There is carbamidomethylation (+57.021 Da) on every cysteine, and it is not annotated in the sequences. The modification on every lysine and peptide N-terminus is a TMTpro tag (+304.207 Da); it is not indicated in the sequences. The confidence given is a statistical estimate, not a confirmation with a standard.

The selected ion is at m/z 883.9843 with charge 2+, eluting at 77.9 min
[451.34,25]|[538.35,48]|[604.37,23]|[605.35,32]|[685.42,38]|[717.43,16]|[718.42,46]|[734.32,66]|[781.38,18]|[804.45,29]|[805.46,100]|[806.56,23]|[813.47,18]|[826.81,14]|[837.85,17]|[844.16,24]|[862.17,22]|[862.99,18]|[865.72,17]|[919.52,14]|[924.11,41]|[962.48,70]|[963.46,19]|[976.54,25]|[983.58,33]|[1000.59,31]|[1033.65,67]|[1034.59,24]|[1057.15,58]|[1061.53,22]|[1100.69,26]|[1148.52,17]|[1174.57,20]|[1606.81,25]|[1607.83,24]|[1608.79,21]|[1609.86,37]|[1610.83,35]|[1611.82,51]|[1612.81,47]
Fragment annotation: 717.43 b4-NH3, 734.32 b4, 805.46 y7, 806.56 y7 M+1, 962.48 b6, 963.46 b6 M+1, 1033.65 y9, 1034.59 y9 M+1, 1061.53 b7, 1148.52 y10, 1174.57 b8
Putative peptide: GQEDIDVIGLTFR
Certainty: 80%

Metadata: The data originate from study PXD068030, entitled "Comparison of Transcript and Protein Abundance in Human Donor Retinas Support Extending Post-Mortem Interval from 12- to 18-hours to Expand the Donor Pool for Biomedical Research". Material from Homo sapiens was analysed. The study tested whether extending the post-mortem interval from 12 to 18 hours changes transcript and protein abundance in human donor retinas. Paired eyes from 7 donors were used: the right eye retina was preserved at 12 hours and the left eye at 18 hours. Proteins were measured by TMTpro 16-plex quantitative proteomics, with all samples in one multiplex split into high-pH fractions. Experimental condition: material: retina (macular punch inferior to fovea); mixed in multiplex: post-mortem interval 12 h and 18 h, 7 donors; fraction: high pH fraction 22% acetonitrile. The proteins were cleaved with trypsin. Run on Orbitrap Eclipse, fragmented with CID. Fragment tolerance: 0.5 m/z.